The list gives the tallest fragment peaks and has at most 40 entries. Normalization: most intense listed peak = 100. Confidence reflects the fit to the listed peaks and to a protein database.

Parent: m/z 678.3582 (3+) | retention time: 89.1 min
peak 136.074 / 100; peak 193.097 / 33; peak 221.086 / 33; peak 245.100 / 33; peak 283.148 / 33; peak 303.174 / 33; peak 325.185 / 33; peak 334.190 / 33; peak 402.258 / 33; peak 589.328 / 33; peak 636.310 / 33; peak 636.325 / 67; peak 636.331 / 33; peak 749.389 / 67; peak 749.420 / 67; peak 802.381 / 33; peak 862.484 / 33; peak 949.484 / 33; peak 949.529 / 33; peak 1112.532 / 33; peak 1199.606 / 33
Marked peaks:
y2 +QR: 303.174
y5 +SM[Oxidation]V: 636.310
y6 +I: 749.389
y7 +L: 862.484
y8 +S: 949.529
y10 +SY: 1199.606
b6: 589.328
a2: 193.097
Y immonium: 136.074
Plausible peptides:
1. GYLAALSASSYSLISM[Oxidation]VQR: highly likely, 90%
PTMs: oxidation on M16
Molecular formula: C89H145N23O29S
Share of listed intensity explained: 46%
Backbone bonds with an ion: 7 of 18
Residues the ladder does not order: G1-L6, S7-S9, S10-Y11, S15-V17, Q18-R19

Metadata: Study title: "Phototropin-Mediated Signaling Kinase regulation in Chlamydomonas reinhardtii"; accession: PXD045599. Biological source: Chlamydomonas reinhardtii. Digestion protease: trypsin. Instrument used: TripleTOF 5600.